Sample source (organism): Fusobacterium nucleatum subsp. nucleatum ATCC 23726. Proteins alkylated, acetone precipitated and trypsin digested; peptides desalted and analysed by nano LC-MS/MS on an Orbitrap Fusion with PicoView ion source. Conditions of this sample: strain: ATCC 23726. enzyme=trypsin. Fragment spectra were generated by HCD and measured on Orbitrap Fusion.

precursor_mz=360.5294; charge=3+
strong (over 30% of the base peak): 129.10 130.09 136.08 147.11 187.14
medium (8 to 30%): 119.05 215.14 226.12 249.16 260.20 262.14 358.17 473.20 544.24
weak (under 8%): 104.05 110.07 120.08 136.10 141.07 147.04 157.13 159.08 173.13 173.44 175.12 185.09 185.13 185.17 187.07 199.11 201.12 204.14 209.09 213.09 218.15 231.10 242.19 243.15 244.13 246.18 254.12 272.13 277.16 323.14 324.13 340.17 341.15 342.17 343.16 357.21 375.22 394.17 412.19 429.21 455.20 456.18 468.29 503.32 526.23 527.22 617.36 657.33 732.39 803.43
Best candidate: YLADNKDIK
Assignment confidence: 99%
PTMs: none
Elemental formula: C48H78N12O16
Monoisotopic mass: 1078.5659 Da
Precursor mass error: +0.5 ppm
Matched intensity: 63%
Bond coverage: 7 of 8
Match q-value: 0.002
Protein's organism: Fusobacterium nucleatum
Precursor neutral mass: 1078.566 Da
Order not fixed by the main ion series: Y1-L2
Annotated peaks: y1 (147.11), y2 (260.20), y3 (375.22), y4 (503.32), y5 (617.36), y6 (732.39), y7 (803.43), b2 (277.16), y1-H2O (129.10), y1-NH3 (130.09), y2-H2O (242.19), y3-H2O (357.21), a2 (249.16), int LA-CO (157.13), int AD-CO (159.08), int LA (185.13), int AD (187.07), int NK (243.15), int KD (244.13), int DNK (358.17), int ADNK (429.21), int DNKD (473.20), imm. Y (136.08)